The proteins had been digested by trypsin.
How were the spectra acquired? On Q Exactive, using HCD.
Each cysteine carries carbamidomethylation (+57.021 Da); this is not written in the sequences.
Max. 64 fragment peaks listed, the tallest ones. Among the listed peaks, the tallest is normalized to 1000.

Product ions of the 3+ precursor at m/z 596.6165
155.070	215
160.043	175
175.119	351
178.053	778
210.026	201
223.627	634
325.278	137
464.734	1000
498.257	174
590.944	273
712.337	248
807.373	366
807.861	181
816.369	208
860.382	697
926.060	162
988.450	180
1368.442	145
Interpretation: RGGSASATGDAGAPADRDR
Match probability: 90%
Other possibilities: -
PTMs: none | Calculated monoisotopic mass: 1786.8306 Da | Intensity explained: 68% | Bond coverage: 5 of 18 | Residues whose order the peaks leave open: G2-D10, A11-G12, A13-D16, R17-D18
Assignments:
155.070	215 none
160.043	175 none
175.119	351 y1
178.053	778 none
210.026	201 none
223.627	634 y3^2
325.278	137 none
464.734	1000 y9^2
498.257	174 none
590.944	273 precursor-17^3
712.337	248 y6-17
807.373	366 b18^2
807.861	181 y18-17^2
816.369	208 y18^2
860.382	697 b10
926.060	162 none
988.450	180 b12
1368.442	145 none